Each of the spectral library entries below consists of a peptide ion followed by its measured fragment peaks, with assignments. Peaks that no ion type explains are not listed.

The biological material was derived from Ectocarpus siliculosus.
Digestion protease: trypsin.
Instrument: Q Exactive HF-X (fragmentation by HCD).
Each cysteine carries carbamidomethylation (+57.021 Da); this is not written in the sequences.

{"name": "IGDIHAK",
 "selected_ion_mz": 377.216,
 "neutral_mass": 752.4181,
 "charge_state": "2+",
 "mz": [84.081,86.097,110.072,129.103,130.086,143.118,147.113,171.113,201.124,209.103,218.150,251.150,286.140,292.165,320.676,322.188,355.209,366.180,423.198,437.214,468.294,583.320,640.342],
 "intensity": [7.7,100.0,16.3,10.2,3.8,5.1,7.5,6.5,2.7,3.5,4.4,3.9,1.7,1.1,1.2,2.2,10.3,3.7,9.4,1.2,10.8,5.6,28.2],
 "ann": ["imm K-17","imm L/I","imm H","y1-18","y1-17","a2","y1","b2","y2-17","int(HA)","y2","int(IH)","b3","y5^2","y6^2","int(IHA)","y3","int(DIH)","int(GDIH)","int(DIHA)","y4","y5","y6"]}
Confidence: confident

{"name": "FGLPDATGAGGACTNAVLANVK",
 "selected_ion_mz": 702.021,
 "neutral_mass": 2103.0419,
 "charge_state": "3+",
 "mz": [147.113,171.113,185.092,185.128,186.088,187.087,205.097,213.087,216.098,246.181,284.124,299.172,300.171,318.182,343.196,360.227,398.239,431.262,513.227,544.345,601.293,643.413,684.342,714.453,828.497,912.521,926.440,929.540,944.446,1015.485,1089.569],
 "intensity": [29.1,10.5,10.6,17.9,14.9,14.0,39.8,22.5,11.9,15.6,23.5,14.1,36.1,18.2,9.9,28.9,13.0,53.4,13.4,100.0,11.2,66.2,14.7,49.2,40.1,12.4,11.0,33.3,16.9,12.0,20.7],
 "ann": ["y1","int(GL)","int(PD-28)","int(LA)","int(NA)","b2-18","b2","int(PD)","int(TN)","y2","int(PDA)","int(LAN)","b3-18","b3","y3-17","y3","int(NAVL)","y4","int(PDATGA)","y5","b6","y6","b7-18","y7","y8","y9-17","b11-18","y9","b11","b12","y10"]}
Confidence: confident